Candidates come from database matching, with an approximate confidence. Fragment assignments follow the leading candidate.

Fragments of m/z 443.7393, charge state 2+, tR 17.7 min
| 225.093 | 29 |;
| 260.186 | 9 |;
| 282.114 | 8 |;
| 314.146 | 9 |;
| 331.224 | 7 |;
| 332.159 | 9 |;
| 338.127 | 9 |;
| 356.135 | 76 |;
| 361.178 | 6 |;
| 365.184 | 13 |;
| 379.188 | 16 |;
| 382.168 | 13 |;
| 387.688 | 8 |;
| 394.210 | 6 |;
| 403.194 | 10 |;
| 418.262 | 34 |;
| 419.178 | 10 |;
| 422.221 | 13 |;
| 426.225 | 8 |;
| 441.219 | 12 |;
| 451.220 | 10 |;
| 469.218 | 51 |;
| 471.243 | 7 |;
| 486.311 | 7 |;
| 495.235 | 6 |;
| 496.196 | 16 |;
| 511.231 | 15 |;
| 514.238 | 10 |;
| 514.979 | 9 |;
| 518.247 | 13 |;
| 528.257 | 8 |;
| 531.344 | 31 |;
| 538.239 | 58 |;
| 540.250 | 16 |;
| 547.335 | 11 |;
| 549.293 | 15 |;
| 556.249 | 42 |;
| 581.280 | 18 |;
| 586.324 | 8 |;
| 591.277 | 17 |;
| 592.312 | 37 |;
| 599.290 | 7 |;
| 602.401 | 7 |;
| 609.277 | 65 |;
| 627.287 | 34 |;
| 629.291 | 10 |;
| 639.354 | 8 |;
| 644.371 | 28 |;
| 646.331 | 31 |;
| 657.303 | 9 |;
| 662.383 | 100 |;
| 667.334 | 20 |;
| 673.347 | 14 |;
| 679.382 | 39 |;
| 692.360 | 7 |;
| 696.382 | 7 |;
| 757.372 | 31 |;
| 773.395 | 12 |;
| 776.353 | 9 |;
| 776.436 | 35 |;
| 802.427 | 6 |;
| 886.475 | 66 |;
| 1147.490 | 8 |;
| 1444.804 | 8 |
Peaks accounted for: 418.262 y4, 531.344 y5, 662.383 y6, 225.093 b2, 356.135 b3, 469.218 b4, 556.249 b5, 627.287 b6, 314.146 b6++, 644.371 y6-H2O, 338.127 b3-H2O, 538.239 b5-H2O, 609.277 b6-H2O, 441.219 a4, 528.257 a5, 599.290 a6, 886.475 precursor, 332.159 int MLS, 403.194 int MLSA
Match: SHMLSAKL
How sure: 99%
Other contenders: none
Calculated monoisotopic mass: 885.4742 Da
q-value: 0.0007
From protein: Coatomer subunit beta (COPB1, P53618)
Residues: 640-647
Order not shown by the fragments: S1-H2, K7-L8

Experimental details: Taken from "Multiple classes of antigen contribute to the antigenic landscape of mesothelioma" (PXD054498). This one is from Homo sapiens. Conditions of this sample: material: pleural effusion cells; clinical group: epithelioid malignant pleural mesothelioma; extract: HLA class I peptides (W6/32 immunoprecipitation). Proteolytic digestion was not part of the sample preparation. The instrument used was Bruker Daltonics timsTOF series.